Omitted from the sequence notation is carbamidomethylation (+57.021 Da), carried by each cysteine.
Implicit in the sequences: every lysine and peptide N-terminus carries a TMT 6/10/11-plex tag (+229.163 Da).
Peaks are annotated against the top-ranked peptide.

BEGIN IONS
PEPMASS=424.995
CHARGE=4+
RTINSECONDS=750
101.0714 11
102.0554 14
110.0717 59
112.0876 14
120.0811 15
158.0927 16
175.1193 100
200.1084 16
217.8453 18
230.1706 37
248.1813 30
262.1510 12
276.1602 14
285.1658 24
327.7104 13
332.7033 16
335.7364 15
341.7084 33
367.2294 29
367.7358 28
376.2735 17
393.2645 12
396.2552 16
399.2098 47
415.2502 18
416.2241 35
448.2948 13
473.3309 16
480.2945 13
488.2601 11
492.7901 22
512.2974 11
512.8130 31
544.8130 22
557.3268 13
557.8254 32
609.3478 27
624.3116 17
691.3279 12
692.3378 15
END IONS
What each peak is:
175.1193  y1
262.1510  y2
399.2098  y3
200.1084  y3^2
512.2974  y4
609.3478  y5
367.7358  b2^2
480.2945  b4^2
544.8130  b5^2
158.0927  y1-NH3
101.0714  imm(Q)
102.0554  imm(E)
110.0717  imm(H)
112.0876  imm(R-NH3)
230.1706  intact tag
Top hit: M[Oxidation]KPQEPIHSR [99%]
Intensity explained: 47%
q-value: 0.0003
Stretches of unproven order: M1-K2, P3-Q4

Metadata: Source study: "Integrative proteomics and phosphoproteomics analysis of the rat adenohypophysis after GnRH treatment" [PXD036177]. Species of origin: Rattus norvegicus. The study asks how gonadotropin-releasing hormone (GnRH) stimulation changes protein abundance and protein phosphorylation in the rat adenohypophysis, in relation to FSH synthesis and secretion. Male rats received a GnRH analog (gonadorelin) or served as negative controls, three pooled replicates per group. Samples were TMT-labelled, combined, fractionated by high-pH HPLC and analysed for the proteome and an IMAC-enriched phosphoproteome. Experimental condition: material: adenohypophysis; multiplexed conditions: negative control and GnRH (gonadorelin) treated. enzyme=trypsin. Spectra were acquired by HCD fragmentation; the instrument was Q Exactive HF.